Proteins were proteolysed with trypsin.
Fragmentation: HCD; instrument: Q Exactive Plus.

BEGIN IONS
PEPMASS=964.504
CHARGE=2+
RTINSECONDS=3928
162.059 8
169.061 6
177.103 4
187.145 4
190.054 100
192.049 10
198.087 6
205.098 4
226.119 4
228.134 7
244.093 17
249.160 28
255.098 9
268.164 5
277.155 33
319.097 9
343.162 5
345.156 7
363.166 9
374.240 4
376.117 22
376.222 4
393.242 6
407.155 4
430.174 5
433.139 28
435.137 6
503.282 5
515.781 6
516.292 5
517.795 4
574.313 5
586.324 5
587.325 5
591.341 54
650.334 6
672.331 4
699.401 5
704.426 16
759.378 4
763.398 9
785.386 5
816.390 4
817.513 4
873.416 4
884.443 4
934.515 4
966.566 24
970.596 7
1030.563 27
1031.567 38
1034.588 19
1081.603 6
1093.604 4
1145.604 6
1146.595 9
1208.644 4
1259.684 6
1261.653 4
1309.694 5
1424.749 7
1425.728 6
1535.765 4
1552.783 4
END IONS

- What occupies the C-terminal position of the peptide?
  K = lysine.

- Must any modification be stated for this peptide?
  Yep: a SILAC label on K17.

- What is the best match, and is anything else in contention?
  1. YLVQDTDEFILPTGANK[+4.0251] - 99%

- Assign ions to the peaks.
  249.160 (a2); 277.155 (b2); 343.162 (VQD internal); 376.222 (b3); 393.242 (y4); 574.313 (y6-NH3); 591.341 (y6); 704.426 (y7); 817.513 (y8); 1208.644 (y11); 1309.694 (y12); 1535.765 (b13); 1552.783 (y14)

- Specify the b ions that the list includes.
  b2, b3 and b13.

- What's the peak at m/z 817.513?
  The ion at m/z 817.513 is y8, corresponding to the last 8 residues (ILPTGANK), charge 1+.

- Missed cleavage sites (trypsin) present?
  Missed sites: 0.